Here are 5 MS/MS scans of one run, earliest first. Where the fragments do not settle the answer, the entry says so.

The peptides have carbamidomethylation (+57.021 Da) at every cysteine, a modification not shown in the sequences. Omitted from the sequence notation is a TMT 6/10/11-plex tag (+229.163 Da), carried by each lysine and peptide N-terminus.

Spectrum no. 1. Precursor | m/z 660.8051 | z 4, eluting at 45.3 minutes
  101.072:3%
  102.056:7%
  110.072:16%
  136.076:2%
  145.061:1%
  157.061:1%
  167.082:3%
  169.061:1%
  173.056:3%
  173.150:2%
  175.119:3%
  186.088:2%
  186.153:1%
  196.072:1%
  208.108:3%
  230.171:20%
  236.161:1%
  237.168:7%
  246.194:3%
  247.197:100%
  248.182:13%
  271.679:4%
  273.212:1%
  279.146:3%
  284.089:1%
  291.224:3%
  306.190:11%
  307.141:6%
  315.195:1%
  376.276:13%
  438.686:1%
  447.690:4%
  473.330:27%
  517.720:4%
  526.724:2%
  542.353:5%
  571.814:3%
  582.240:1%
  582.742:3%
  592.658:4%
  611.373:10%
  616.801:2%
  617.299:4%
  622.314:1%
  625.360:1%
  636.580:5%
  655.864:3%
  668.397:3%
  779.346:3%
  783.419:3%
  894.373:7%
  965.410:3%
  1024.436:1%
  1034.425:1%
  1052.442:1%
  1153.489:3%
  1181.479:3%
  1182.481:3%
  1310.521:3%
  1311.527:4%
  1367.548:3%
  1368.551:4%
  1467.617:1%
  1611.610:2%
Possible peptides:
1. LGLTY(+79.97)DGM(+15.99)RNDEY(+79.97)SFPK [speculative, 10%]
2. LGLT(+79.97)Y(+79.97)DGM(+15.99)RNDEYSFPK [speculative, 5%]
3. LGLTY(+79.97)DGM(+15.99)RNDEYS(+79.97)FPK [speculative, 5%]
4. LGLTYDGM(+15.99)RNDEY(+79.97)S(+79.97)FPK [speculative, 5%]
5. another sequence or form [fair, 75%]
These differ only in where the modification sits.
Measured neutral mass: 2639.191 Da
Ion assignments, assuming the first:
* 102.056 = immonium E
* 136.076 = immonium Y
* 230.171 = tag ion
* 237.168 = y2++
* 376.276 = y1
* 473.330 = y2

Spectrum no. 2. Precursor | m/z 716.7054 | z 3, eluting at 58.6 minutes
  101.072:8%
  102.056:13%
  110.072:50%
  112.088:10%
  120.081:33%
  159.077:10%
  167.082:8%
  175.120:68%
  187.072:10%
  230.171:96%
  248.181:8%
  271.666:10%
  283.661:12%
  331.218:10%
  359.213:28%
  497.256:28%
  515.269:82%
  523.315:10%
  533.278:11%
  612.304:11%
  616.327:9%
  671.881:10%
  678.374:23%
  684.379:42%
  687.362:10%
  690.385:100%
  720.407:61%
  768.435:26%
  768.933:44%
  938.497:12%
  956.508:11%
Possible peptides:
1. ESS(+79.97)PPPAEKAPMVNR [fair, 75%]
2. ES(+79.97)SPPPAEKAPMVNR [speculative, 15%]
These differ only in where the modification sits.
Measured neutral mass: 2147.094 Da
Ion assignments, assuming the first:
* 102.056 = immonium E
* 112.088 = immonium R-NH3
* 175.120 = y1
* 230.171 = tag ion
* 331.218 = a1
* 359.213 = b1
* 515.269 = b3-H3PO4
* 616.327 = y5
* 687.362 = y6
* 768.435 = y12++
* 768.933 = y12++ iso1

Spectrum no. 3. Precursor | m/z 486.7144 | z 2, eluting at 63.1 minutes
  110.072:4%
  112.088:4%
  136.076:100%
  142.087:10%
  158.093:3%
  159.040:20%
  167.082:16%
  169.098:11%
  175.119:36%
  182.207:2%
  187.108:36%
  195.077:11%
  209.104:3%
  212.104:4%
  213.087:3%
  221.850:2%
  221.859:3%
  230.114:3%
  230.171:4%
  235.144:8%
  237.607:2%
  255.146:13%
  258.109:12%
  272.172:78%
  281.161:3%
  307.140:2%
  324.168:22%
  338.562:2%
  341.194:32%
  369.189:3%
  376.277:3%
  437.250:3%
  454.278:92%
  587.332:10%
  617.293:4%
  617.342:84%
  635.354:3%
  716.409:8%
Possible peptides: none found
Measured neutral mass: 971.414 Da

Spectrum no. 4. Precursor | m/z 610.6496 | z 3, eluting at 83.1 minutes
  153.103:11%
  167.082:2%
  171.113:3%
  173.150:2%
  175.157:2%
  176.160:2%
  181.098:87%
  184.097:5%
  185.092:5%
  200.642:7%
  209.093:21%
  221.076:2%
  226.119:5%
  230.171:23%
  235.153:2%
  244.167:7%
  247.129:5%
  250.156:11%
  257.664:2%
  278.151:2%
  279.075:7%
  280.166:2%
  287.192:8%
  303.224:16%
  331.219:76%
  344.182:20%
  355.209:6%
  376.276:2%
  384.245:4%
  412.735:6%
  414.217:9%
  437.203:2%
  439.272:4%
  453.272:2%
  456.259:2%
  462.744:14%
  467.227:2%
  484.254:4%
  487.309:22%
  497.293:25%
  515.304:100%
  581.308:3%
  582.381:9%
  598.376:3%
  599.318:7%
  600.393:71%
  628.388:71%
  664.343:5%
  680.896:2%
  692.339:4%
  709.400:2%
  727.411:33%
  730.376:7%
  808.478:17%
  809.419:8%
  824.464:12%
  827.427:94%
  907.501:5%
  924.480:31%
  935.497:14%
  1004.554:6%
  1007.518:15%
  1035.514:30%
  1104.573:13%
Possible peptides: not identified
Measured neutral mass: 1828.927 Da

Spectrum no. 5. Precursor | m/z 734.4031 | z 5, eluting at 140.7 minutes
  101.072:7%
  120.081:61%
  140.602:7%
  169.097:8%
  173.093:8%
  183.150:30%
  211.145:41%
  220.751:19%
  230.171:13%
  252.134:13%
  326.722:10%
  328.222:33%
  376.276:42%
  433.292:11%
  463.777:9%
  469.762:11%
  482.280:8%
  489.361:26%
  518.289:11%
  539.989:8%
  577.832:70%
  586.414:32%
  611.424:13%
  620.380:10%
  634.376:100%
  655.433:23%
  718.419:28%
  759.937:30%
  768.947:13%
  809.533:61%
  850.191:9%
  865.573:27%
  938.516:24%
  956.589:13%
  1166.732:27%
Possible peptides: not identified
Measured neutral mass: 3666.979 Da

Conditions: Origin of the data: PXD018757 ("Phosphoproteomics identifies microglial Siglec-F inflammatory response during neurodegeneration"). The origin of the sample is Mus musculus. The sample: method: TMT labelled, phosphopeptide enrichment, LC-MS/MS. Cleaved with trypsin. The fragments were produced by HCD.